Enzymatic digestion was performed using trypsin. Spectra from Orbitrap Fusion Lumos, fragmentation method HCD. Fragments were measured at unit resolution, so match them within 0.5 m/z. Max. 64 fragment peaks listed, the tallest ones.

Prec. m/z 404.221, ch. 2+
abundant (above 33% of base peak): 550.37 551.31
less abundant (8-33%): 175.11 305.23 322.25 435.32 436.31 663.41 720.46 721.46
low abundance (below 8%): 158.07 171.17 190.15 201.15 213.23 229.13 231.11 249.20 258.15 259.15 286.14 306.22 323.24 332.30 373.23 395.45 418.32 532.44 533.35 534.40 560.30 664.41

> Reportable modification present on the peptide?
Modifications to report: none.

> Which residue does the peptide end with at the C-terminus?
The residue is arginine (R).

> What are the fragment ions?
y1 = 175.11, b3 = 258.15, y2-NH3 = 305.23, y2 = 322.25, b4 = 373.23, y3 = 435.32, y3 M+1 = 436.31, y4-NH3 = 533.35, y4-NH3 M+1 = 534.40, y4 = 550.37, y4 M+1 = 551.31, y5 = 663.41, y5 M+1 = 664.41, y6 = 720.46, y6 M+1 = 721.46

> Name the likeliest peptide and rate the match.
* SGIDIFR (99%)

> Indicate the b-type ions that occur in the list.
b3 and b4.

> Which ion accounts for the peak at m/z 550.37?
m/z 550.37 = y4; the last 4 residues (DIFR), charge 1+.

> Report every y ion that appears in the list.
y1, y2, y3, y4, y5 and y6.